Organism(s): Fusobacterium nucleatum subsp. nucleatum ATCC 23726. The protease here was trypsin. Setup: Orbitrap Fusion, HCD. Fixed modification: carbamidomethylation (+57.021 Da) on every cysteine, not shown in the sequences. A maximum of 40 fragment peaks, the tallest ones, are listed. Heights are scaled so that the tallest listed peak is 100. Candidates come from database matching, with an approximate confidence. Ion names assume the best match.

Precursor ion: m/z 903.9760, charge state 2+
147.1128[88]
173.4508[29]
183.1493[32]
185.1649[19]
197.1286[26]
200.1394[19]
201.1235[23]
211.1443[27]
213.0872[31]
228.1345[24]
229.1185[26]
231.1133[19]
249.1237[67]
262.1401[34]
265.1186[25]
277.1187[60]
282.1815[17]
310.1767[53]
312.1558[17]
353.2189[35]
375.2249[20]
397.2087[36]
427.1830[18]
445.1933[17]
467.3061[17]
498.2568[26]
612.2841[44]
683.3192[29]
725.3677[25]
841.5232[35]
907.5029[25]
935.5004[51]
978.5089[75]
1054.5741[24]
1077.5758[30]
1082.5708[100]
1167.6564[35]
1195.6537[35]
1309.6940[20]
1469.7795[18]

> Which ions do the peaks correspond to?
| m/z | ion |
|---|---|
| 1082.5708 | b8 |
| 147.1128 | y1 |
| 310.1767 | y2 |
| 935.5004 | b7 |
| 612.2841 | b4 |
| 397.2087 | y3 |
| 1195.6537 | b9 |
| 1167.6564 | a9 |
| 498.2568 | y4 |
| 725.3677 | b5 |
| 907.5029 | a7 |
| 265.1186 | a2 |
| 1054.5741 | a8 |
| 1309.6940 | b10 |

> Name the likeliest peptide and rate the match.
EYYRIPIFINTSYK (almost certain)

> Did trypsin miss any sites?
1 (after R4).

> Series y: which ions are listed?
y1, y2, y3 and y4.